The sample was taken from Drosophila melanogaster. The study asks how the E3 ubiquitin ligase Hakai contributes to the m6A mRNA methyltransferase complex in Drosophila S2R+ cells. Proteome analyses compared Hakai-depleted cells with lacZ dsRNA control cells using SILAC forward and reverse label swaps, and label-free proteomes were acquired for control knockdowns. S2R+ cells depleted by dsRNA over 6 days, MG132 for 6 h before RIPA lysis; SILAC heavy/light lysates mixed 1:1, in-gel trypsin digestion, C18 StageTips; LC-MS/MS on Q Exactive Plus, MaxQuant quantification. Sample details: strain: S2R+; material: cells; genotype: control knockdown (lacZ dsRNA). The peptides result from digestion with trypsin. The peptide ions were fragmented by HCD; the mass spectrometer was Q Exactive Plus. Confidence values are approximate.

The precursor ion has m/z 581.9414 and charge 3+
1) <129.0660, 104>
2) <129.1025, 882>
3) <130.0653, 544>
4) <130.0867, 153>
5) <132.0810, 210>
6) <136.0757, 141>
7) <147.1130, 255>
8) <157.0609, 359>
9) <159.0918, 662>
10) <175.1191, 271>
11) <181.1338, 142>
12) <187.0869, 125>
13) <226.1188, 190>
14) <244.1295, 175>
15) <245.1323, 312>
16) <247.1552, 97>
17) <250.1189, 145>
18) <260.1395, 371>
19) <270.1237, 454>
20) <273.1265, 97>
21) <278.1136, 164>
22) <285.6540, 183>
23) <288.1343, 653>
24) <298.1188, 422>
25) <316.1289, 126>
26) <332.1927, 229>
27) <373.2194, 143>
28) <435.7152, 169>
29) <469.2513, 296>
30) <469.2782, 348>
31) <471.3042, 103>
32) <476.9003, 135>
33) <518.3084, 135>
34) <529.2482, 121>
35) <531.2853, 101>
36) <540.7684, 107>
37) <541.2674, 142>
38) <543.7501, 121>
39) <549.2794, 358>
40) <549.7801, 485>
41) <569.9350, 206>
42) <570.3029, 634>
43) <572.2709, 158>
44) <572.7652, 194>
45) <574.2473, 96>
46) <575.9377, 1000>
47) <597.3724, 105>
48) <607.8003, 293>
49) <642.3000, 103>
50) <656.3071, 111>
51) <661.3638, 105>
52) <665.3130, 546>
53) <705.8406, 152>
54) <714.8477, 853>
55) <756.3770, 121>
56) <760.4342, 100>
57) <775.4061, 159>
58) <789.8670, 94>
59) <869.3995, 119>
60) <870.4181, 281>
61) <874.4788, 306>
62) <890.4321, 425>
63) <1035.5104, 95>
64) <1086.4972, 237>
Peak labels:
y1-18 129.10
y1-17 130.09
y1 147.11
W immonium 159.09
internal-DK 244.13
y5^2+ 285.65
a2 288.13
b2-18 298.12
b2 316.13
y3 332.19
y8^2+ 435.72
y4 469.25
y13^3+ 476.90
y10^2+ 543.75
y5 570.30
parent-18^3+ 575.94
y11^2+ 607.80
y12-18^2+ 656.31
y12^2+ 665.31
y13-18^2+ 705.84
y13^2+ 714.85
y6 756.38
y8 870.42
y10 1086.50
Peptide: EWVDKSEGGWTHNAK
Match probability: 99%
Molecular formula: C77H110N22O25
Matched intensity: 52%
Bonds covered: 10 of 14
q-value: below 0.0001
Observed mass: 1742.802 Da